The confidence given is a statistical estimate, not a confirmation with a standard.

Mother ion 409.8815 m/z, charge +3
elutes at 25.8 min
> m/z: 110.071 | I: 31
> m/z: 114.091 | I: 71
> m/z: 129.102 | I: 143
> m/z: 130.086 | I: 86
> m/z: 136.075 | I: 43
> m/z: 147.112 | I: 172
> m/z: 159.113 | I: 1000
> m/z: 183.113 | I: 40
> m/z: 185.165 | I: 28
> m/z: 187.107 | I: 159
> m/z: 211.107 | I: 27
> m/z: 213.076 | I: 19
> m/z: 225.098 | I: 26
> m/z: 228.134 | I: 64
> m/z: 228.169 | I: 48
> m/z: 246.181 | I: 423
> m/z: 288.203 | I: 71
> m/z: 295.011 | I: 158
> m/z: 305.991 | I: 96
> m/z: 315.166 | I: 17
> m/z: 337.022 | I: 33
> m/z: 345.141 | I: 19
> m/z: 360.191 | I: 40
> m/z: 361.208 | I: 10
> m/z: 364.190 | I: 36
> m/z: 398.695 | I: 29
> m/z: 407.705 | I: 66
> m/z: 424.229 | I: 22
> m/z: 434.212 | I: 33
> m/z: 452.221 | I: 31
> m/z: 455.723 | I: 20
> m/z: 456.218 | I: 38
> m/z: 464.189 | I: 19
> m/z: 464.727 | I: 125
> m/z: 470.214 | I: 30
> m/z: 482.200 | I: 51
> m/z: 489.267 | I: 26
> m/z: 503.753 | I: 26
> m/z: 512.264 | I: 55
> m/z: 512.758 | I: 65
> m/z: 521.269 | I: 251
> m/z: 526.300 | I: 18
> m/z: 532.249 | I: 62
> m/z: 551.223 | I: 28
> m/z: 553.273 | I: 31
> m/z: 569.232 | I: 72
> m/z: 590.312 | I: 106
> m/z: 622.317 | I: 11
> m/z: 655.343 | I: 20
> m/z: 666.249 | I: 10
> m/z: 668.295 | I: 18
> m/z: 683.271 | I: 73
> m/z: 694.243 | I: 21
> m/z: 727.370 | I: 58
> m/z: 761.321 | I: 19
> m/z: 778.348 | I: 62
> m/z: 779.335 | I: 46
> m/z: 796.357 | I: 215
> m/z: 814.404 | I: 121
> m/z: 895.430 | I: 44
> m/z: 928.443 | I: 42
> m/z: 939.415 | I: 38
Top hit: SVLNSHTQDVK, probability 99%
Modifications: none; Molecular formula: C51H86N16O19; Calculated mass: 1226.6255 Da; Error: -2.3 ppm; Cleavages seen: 9 of 10; Observed mass: 1226.623 Da; Residues the ladder does not order: S1-V2
Peak assignments: [(110.071, "immonium H"), (129.102, "y1-H2O"), (130.086, "y1-NH3"), (147.112, "y1"), (159.113, "a2"), (187.107, "b2"), (225.098, "int(SH)"), (228.134, "int(LN)"), (228.169, "y2-H2O"), (246.181, "y2"), (315.166, "int(LNS)"), (345.141, "int(TQD)"), (361.208, "y3"), (364.190, "y6++"), (407.705, "y7++"), (452.221, "int(LNSH)"), (455.723, "y8-H2O++"), (456.218, "y8-NH3++"), (464.727, "y8++"), (482.200, "int(HTQD)"), (489.267, "y4"), (512.264, "y9-H2O++"), (512.758, "y9-NH3++"), (521.269, "y9++"), (590.312, "y5"), (727.370, "y6"), (814.404, "y7"), (928.443, "y8")]

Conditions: Species: Homo sapiens. Fragmentation by HCD.